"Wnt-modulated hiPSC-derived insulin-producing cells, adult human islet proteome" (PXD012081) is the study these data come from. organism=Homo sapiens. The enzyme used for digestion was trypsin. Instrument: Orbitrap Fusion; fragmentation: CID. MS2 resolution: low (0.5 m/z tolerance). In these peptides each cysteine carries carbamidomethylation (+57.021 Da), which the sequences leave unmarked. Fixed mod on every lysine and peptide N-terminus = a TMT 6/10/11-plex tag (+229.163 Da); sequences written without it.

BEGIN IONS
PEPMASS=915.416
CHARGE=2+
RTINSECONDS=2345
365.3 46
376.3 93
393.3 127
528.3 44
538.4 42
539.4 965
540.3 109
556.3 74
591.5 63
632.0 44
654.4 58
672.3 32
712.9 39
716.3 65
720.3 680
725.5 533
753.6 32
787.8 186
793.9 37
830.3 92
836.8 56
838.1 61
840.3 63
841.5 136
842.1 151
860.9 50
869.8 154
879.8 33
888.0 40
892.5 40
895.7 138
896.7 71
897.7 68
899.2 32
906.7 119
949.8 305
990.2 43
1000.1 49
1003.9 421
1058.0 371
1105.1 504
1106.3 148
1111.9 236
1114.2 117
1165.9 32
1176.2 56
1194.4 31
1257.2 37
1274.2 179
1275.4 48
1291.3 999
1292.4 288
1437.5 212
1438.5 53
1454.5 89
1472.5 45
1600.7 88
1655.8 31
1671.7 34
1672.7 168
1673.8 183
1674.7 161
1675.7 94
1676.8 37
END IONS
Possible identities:
  YYCNCDADYK	99%
Modifications: only the fixed ones | Share of listed intensity explained: 52% | Backbone bonds with an ion: 9 of 9 | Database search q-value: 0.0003 | Protein's organism: Homo sapiens | Neutral mass: 1828.817 Da
Ions assigned: 365.3: a1, 376.3: y1, 393.3: b1, 528.3: a2, 539.4: y2, 540.3: y2 13C, 556.3: b2, 654.4: y3, 716.3: b3, 725.5: y4, 830.3: b4, 840.3: y5, 990.2: b5, 1105.1: b6, 1106.3: b6 13C, 1114.2: y7, 1176.2: b7, 1257.2: y8-NH3, 1274.2: y8 or b8-NH3, 1291.3: b8, 1292.4: b8 13C, 1437.5: y9, 1438.5: y9 13C, 1454.5: b9